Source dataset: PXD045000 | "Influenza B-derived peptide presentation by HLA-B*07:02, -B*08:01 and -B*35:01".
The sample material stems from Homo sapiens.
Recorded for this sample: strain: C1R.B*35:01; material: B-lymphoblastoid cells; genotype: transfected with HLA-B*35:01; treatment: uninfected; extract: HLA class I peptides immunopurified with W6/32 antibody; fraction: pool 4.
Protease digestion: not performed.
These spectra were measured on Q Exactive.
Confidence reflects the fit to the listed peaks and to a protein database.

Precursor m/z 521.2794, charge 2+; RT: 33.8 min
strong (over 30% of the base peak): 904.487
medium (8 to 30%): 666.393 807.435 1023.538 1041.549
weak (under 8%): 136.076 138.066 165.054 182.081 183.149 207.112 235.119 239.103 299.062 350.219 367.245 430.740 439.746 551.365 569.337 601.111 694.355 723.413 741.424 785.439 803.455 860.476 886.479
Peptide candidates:
- HPIRIADGY 0.99
Elemental formula: C47H72N14O13 | Calculated mass: 1040.5403 Da | Mass error: +3.8 ppm | Share of listed intensity explained: 83% | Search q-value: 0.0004 | Source protein: T-complex protein 1 subunit epsilon (CCT5, P48643) | Position in protein: 129-137 | Taxon: Homo sapiens | Residues whose order the peaks leave open: R4-D7
Matched peaks: imm. Y 136.076 | y1 182.081 | b2 235.119 | y2 239.103 | int. PIR 367.245 | b8(2+) 430.740 | int. PIRIA 551.365 | int. PIRIAD 666.393 | y6 694.355 | b7-H2O 785.439 | b7 803.455 | y7 807.435 | b8 860.476 | y8-H2O 886.479 | y8 904.487 | p 1041.549